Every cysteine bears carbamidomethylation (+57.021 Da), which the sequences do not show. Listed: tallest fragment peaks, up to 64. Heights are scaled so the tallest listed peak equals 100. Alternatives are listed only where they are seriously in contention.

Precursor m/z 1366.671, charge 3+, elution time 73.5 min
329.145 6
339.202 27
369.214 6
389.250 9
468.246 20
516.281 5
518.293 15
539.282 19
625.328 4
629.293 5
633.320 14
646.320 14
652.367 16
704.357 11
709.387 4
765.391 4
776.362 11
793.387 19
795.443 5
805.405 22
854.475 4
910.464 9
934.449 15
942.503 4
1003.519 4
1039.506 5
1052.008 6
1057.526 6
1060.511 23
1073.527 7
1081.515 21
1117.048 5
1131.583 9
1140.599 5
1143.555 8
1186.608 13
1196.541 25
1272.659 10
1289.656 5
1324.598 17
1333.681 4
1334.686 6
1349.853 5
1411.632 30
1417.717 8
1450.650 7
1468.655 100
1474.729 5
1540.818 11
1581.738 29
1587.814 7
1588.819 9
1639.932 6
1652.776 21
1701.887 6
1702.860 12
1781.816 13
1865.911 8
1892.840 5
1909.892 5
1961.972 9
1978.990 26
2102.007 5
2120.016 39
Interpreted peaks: 389.250 [y(3) +ITR], 518.293 [y(4) +E], 633.320 [y(5) +D], 704.357 [y(6) +A], 805.405 [y(7) +T], 934.449 [y(8) +E], 1081.515 [y(9) +F], 1196.541 [y(10) +D], 1324.598 [y(11) +Q], 1411.632 [y(12) +S], 1468.655 [y(13) +G], 1581.738 [y(14) +L], 1652.776 [y(15) +A], 1781.816 [y(16) +E], 1909.892 [y(17) +Q], 2120.016 [y(19) +PL], 1060.511 [y(19)(2+)], 1117.048 [y(20)(2+) +L], 646.320 [b(6)], 793.387 [b(7) +F], 1003.519 [b(9) +PL], 1131.583 [b(10) +Q], 1289.656 [b(12) +SA], 1417.717 [b(13) +Q], 1474.729 [b(14) +G], 1587.814 [b(15) +I], 1865.911 [b(17) +DY], 1978.990 [b(18) +L], 1450.650 [y(13)-18], 1892.840 [y(17)-17], 2102.007 [y(19)-18], 629.293 [b(6)-17], 776.362 [b(7)-17], 1961.972 [b(18)-17], 765.391 [a(7)], 329.145 [internal QEA], 339.202 [internal PLQ], 369.214 [internal PTGI], 468.246 [internal PLQE], 516.281 [internal PTGIF], 539.282 [internal PLQEA], 625.328 [internal PLQSAQ], 652.367 [internal PLQEAL], 1588.819 [b(15) iso1]
Best match: NYPTGIFPLQSAQGIDYLPLQEALGSQDFETADEITR (0.99)
Monoisotopic mass: 4096.9906 Da | Cleavages seen: 25 of 36 | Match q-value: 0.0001 | Species: Synechocystis sp. | Residues whose order the peaks leave open: N1-I6, P8-L9, S11-A12, D16-Y17, P19-L20, I35-R37

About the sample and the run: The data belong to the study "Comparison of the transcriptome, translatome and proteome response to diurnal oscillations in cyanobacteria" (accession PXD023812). The specimen is from Synechocystis sp. PCC 6803 substr. GT-I. Experimental condition: strain: PCC 6803 substrain GT-I; material: cells; medium: BG-11; setting: turbidostat photobioreactor, artificial day-night light regime, 7% CO2. Proteolysis was carried out with trypsin. Acquisition: HCD on Q Exactive HF.